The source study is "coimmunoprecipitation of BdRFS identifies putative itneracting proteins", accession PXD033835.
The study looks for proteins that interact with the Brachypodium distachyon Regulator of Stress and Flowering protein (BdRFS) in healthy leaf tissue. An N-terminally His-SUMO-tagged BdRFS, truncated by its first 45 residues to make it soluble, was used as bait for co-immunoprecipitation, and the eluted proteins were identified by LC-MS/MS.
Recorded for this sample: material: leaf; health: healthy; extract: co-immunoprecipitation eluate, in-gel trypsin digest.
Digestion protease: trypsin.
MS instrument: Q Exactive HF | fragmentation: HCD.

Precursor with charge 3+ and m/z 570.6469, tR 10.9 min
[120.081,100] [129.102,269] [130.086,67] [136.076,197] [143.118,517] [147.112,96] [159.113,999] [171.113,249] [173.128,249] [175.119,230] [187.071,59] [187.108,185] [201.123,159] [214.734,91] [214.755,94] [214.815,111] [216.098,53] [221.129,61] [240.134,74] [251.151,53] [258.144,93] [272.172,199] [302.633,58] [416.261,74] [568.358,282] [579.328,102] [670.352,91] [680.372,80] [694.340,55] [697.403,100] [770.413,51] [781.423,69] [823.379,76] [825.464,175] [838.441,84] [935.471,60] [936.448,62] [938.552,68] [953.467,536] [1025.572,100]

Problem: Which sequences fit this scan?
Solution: AVSLADQSIQEPAKPR [99%]

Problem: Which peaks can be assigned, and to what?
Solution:
  175.119 y1
  272.172 y2
  568.358 y5
  697.403 y6
  825.464 y7
  938.552 y8
  1025.572 y9
  670.352 y12++
  770.413 y14++
  171.113 b2
  258.144 b3
  680.372 y6-NH3
  240.134 b3-H2O
  143.118 a2

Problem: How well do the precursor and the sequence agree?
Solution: Calculated m/z 570.6442 implies an error of +4.7 ppm.